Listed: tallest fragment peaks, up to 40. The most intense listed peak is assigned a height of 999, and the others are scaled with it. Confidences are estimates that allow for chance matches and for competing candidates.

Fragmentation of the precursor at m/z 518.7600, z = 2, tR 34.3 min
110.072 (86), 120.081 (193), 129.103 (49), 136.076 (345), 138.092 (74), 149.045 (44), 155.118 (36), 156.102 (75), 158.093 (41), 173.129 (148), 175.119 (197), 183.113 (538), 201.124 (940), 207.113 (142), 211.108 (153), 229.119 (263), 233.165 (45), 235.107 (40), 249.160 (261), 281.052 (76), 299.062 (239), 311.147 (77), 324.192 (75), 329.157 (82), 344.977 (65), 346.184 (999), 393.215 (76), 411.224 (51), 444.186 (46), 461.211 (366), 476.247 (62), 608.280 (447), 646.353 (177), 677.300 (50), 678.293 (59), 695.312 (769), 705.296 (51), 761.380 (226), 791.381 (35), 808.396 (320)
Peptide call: EVLSFDGNR, 0.99
Formula: C44H69N13O16 | Precursor error: +6.7 ppm | Protein match: BAG family molecular chaperone regulator 5 (BAG5, Q9UL15) | Position in protein: 382-390 | Order not shown by the fragments: E1-V2, G7-N8
Peak identities: 346.18 [y3], 201.12 [a2], 695.31 [y6], 608.28 [y5], 461.21 [y4], 808.40 [y7], 229.12 [b2], 175.12 [y1], 120.08 [imm. F], 211.11 [b2-18], 207.11 [internal-SF-28], 329.16 [y3-17], 324.19 [b3-18], 411.22 [b4-18], 677.30 [y6-18], 444.19 [y4-17], 158.09 [y1-17], 235.11 [internal-SF]

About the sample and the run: The sample material stems from Homo sapiens. Precursors were fragmented using HCD.